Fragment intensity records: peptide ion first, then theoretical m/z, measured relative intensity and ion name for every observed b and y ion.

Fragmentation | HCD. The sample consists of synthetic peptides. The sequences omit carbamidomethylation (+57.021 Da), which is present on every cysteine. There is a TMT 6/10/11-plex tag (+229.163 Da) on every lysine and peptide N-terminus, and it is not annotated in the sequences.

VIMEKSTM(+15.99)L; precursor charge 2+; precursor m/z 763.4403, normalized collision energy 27
279.1373 7 y(2)+
329.2386 100 b(1)+
442.3227 60 b(2)+
530.3354 40 b(5)++
573.3632 20 b(3)+
573.8515 27 b(6)++
624.3753 60 b(7)++
697.8930 67 b(8)++
702.4058 27 b(4)+
824.4749 20 y(5)+
953.5175 13 y(6)+
1084.5580 20 y(7)+
1197.6421 33 y(8)+

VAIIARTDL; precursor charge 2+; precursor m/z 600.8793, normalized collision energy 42
132.1019 7 y(1)+
247.1288 10 y(2)+
329.2386 49 b(1)+
348.1765 5 y(3)+
400.2757 59 b(2)+
427.2947 25 b(6)++
477.8185 6 b(7)++
504.2776 5 y(4)+
513.3598 100 b(3)+
535.3320 47 b(8)++
575.3148 12 y(5)+
626.4438 56 b(4)+
688.3988 14 y(6)+
697.4810 24 b(5)+
801.4828 8 y(7)+
872.5200 35 y(8)+

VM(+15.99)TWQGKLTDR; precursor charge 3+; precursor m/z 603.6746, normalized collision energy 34
175.1190 100 y(1)+
329.2386 25 b(1)+
577.3217 12 b(3)+
616.8511 38 y(8)++
817.9525 25 b(10)++

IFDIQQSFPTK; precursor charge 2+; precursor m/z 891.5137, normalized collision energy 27
343.2543 43 b(1)+
376.2757 29 y(1)+
490.3227 14 b(2)+
574.3762 100 y(3)+
605.3496 86 b(3)+
718.4337 29 b(4)+
721.4446 29 y(4)+
808.4766 29 y(5)+
846.4922 29 b(5)+
936.5352 14 y(6)+
974.5508 14 b(6)+
1061.5829 14 b(7)+
1064.5938 14 y(7)+
1177.6779 29 y(8)+
1208.6512 29 b(8)+

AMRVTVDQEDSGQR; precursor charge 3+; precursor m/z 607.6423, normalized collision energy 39
175.1190 29 y(1)+
294.6781 15 b(3)++
301.2073 5 b(1)+
303.1775 2 y(2)+
344.2123 2 b(4)++
360.1990 5 y(3)+
394.7361 5 b(5)++
432.2478 6 b(2)+
444.2704 5 b(6)++
447.2310 76 y(4)+
501.7838 100 b(7)++
562.2579 15 y(5)+
565.8131 10 b(8)++
630.3344 12 b(9)++
687.8479 58 b(10)++
691.3005 10 y(6)+
731.3639 7 b(11)++
759.8746 8 b(12)++
819.3591 29 y(7)+
823.9039 6 b(13)++
934.3861 10 y(8)+
1002.5604 2 b(7)+
1033.4545 3 y(9)+
1134.5022 2 y(10)+
1233.5706 2 y(11)+

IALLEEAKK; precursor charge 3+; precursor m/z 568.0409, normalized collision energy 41
343.2543 91 b(1)+
367.2704 9 y(2)++
376.2757 61 y(1)+
402.7890 44 y(3)++
414.2914 100 b(2)+
467.3103 33 y(4)++
527.3754 84 b(3)+
531.8316 21 y(5)++
588.3737 34 y(6)++
640.4595 36 b(4)+
644.9156 39 y(7)++
663.9235 13 b(8)++
680.4342 85 y(8)++
733.5336 11 y(2)+
769.5021 40 b(5)+
804.5707 21 y(3)+
898.5447 32 b(6)+
933.6133 20 y(4)+
969.5818 16 b(7)+
1062.6559 29 y(5)+
1175.7400 22 y(6)+
1288.8241 6 y(7)+
1359.8612 8 y(8)+

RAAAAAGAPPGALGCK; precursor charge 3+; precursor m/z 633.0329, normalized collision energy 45
193.6393 2 b(1)++
268.6568 2 y(2)++
300.1950 5 b(4)++
335.7135 12 b(5)++
353.7096 2 y(4)++
371.2321 26 b(6)++
376.2757 51 y(1)+
386.2713 13 b(1)+
399.7428 68 b(7)++
435.2614 29 b(8)++
466.2653 12 y(7)++
483.7878 9 b(9)++
514.7916 14 y(8)++
528.3455 3 b(3)+
536.3064 29 y(2)+
560.8249 6 b(11)++
593.3278 100 y(3)+
599.3827 13 b(4)+
670.4198 13 b(5)+
706.4119 37 y(4)+
741.4569 11 b(6)+
777.4490 16 y(5)+
798.4783 75 b(7)+
834.4705 40 y(6)+
869.5154 44 b(8)+
931.5233 41 y(7)+
1028.5760 4 y(8)+
1120.6425 2 b(11)+

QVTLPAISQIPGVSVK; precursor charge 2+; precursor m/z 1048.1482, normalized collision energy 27
358.2288 17 b(1)+
376.2757 21 y(1)+
457.2972 24 b(2)+
475.3441 6 y(2)+
558.3448 29 b(3)+
562.3762 20 y(3)+
661.4446 2 y(4)+
671.4290 100 b(4)+
712.9374 4 y(12)++
718.4661 2 y(5)+
768.4817 2 b(5)+
769.4794 2 y(13)++
815.5188 76 y(6)+
839.5188 8 b(6)+
928.6029 7 y(7)+
952.6029 15 b(7)+
1056.6615 4 y(8)+
1143.6935 12 y(9)+
1167.6935 6 b(9)+
1256.7776 2 y(10)+
1280.7776 21 b(10)+
1327.8147 2 y(11)+
1424.8674 26 y(12)+
1533.9202 1 b(13)+
1537.9515 2 y(13)+
1638.9991 2 y(14)+

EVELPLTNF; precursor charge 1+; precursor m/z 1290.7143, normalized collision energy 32
359.2128 16 b(1)+
381.1768 2 y(3)+
458.2812 15 b(2)+
587.3238 100 b(3)+
591.3137 13 y(5)+
700.4079 79 b(4)+
704.3978 4 y(6)+
797.4606 11 b(5)+
910.5447 16 b(6)+
1011.5924 7 b(7)+
1125.6353 7 b(8)+

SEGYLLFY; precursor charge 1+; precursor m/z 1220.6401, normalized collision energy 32
317.2022 6 b(1)+
329.1496 1 y(2)+
446.2448 16 b(2)+
503.2663 19 b(3)+
666.3297 80 b(4)+
779.4137 100 b(5)+
892.4977 83 b(6)+
1039.5662 30 b(7)+